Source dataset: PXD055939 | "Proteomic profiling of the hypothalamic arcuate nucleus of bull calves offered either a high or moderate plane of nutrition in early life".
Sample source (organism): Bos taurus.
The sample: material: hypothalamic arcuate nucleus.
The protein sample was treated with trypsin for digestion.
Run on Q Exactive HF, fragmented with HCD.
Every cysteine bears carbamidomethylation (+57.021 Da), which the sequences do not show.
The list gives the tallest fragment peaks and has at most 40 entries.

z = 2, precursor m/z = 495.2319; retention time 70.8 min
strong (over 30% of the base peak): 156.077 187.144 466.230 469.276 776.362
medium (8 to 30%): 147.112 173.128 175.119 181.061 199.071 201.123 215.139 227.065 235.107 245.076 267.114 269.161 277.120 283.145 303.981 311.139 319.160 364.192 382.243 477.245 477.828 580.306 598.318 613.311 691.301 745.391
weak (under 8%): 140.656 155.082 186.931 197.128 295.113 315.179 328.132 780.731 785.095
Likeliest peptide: EDFESLLH
Match confidence: firm
Modifications: none | Molecular formula: C44H64N10O16 | Calculated monoisotopic mass: 988.4502 Da | Mass error: -0.9 ppm | Intensity explained: 31% | Bonds covered: 6 of 7 | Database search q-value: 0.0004 | From protein: SLC3A2 protein (SLC3A2, Q08DL0) | Position in protein: 229-236 | Taxon: Bos taurus | Measured neutral mass: 988.449 Da | Peptide ends: one end was not made by the enzyme | Stretches of unproven order: E1-D2
Matched peaks:
- y1, 156.077
- y2, 269.161
- y3, 382.243
- y4, 469.276
- y5, 598.318
- y6, 745.391
- b2, 245.076
- y5-18, 580.306
- y6-18(2+), 364.192
- b2-18, 227.065